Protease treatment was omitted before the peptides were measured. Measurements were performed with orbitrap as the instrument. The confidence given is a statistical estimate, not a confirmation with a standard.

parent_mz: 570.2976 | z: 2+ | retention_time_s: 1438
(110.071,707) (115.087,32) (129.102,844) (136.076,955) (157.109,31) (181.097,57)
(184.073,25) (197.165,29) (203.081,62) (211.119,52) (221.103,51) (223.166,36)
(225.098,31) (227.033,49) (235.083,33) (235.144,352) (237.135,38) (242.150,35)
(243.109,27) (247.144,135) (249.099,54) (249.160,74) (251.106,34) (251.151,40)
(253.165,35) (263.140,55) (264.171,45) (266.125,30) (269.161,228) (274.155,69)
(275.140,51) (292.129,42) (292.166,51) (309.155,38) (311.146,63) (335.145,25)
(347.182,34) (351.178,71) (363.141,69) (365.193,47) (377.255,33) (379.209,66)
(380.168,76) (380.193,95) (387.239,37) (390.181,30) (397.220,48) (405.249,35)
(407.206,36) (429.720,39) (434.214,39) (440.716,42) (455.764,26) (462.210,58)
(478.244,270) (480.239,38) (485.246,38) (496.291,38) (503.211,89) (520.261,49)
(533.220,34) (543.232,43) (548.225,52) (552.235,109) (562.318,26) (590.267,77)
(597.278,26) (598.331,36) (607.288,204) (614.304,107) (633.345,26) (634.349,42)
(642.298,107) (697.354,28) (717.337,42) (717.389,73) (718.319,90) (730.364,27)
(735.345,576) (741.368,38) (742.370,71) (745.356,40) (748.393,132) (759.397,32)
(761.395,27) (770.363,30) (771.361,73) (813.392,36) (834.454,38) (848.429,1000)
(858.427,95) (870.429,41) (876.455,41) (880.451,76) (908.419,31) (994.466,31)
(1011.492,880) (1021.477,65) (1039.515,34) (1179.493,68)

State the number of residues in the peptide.
The peptide is 9 residues long.

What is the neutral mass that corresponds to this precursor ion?
1138.581 Da, found by subtracting 1.00728 from the m/z and multiplying the difference by 2.

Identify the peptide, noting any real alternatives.
1) KYIQEARTM (99%)

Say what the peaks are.
136.076 (immonium Y), 242.150 (int. IQ), 251.106 (y2), 264.171 (a2), 274.155 (b2-H2O), 275.140 (b2-NH3), 292.166 (b2), 377.255 (a3), 387.239 (b3-H2O), 390.181 (y3-NH3), 405.249 (b3), 407.206 (y3), 478.244 (y4), 485.246 (int. QEAR), 607.288 (y5), 717.337 (y6-H2O), 718.319 (y6-NH3), 735.345 (y6), 848.429 (y7), 994.466 (y8-NH3), 1011.492 (y8)
Apparently also in the isolation window: VYQNHVQHL (2+, m/z 569.29): 263.140 (b2), 269.161 (y2), 397.220 (y3), 496.291 (y4), 633.345 (y5), 642.298 (b5), 741.368 (b6)